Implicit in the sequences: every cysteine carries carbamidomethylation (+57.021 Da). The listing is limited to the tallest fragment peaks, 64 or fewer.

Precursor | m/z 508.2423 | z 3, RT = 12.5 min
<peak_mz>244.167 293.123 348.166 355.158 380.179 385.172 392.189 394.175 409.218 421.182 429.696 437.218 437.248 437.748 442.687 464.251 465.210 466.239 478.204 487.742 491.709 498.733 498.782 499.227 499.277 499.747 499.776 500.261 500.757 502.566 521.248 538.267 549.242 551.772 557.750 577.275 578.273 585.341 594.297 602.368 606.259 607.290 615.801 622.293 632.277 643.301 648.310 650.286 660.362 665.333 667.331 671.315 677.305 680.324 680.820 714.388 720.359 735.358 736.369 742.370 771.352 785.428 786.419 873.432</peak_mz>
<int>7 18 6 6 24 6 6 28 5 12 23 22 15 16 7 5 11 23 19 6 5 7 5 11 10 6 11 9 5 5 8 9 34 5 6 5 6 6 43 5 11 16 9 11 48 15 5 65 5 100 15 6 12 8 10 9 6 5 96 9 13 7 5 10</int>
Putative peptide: (+26)-HEQGATHAAQGYAR - 0.85 / something unlisted - 0.15
Mods: an acetaldehyde adduct on the N-terminus; Calculated mass: 1521.7073 Da; Precursor error: -1.5 ppm; Explained intensity: 70%; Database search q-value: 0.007; Precursor neutral mass: 1521.705 Da
What each peak is: 665.333 y6 | 736.369 y7 | 650.286 b6 | 632.277 b6-H2O | 594.297 y5 | 549.242 b5 | 394.175 b7 2+ | 466.239 y4 | 429.696 b8 2+ | 437.218 y8 2+ | 478.204 b4 | 293.123 b2 | 607.290 y12-NH3 2+ | 421.182 b3 | 465.210 b9 2+ | 622.293 a6 | 873.432 y8 | 680.820 y13 2+ iso1 | 615.801 y12 2+ | 521.248 a5 | 680.324 y13 2+ | 671.315 y13-H2O 2+ | 385.172 b7-H2O 2+ | 487.742 y9 2+ | 392.189 y3-NH3 | 557.750 b11 2+ | 577.275 y5-NH3 | 648.310 y6-NH3 | 502.566 precursor-NH3 3+ | 409.218 y3 | 551.772 y11 2+

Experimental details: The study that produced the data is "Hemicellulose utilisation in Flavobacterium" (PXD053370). Sample organism: Flavobacterium sp. F52. Recorded for this sample: strain: DSM2064 (UW101); material: whole cells; medium: minimal A medium with glucose. Digested with trypsin. Analysis was carried out on Orbitrap Fusion.